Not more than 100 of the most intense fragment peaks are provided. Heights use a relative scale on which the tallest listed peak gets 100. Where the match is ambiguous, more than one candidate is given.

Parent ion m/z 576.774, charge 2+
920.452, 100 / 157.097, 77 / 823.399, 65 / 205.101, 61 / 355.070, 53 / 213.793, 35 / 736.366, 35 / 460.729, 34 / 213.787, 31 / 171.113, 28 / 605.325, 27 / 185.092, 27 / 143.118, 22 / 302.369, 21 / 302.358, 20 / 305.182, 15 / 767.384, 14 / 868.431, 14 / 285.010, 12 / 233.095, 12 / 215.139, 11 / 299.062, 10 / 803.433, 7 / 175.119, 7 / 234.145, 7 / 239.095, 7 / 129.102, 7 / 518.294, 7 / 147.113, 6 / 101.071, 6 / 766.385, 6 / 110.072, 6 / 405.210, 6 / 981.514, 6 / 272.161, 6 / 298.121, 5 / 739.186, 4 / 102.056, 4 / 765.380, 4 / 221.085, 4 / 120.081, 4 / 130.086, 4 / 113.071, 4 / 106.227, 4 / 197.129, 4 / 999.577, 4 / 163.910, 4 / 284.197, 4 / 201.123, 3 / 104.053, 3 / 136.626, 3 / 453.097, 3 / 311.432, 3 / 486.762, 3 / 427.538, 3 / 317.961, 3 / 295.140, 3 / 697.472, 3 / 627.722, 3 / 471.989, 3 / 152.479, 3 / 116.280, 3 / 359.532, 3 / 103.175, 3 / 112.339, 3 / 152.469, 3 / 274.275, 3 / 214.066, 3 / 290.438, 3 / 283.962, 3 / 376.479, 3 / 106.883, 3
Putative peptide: TMPSMSITER
Probability correct: 0.99
Modified residues: none | Formula: C46H81N13O17S2 | Calculated monoisotopic mass: 1151.5315 Da | Explained intensity: 39% | Bond coverage: 7 of 9 | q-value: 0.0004 | Observed mass: 1151.533 Da | Stretches of unproven order: T1-M2, T8-E9
Identified fragments:
102.056,E immonium
104.053,M immonium
175.119,y(1)+
205.101,a(2)+
233.095,b(2)+
405.210,y(3)+
460.729,y(8)++
518.294,y(4)+
605.325,y(5)+
736.366,y(6)+
823.399,y(7)+
920.452,y(8)+

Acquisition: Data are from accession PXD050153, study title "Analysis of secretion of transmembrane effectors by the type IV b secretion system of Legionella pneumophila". The sample analysed here came from Legionella pneumophila. Protein cleavage by trypsin. Peptides were fragmented with HCD and the spectra were recorded on Q Exactive.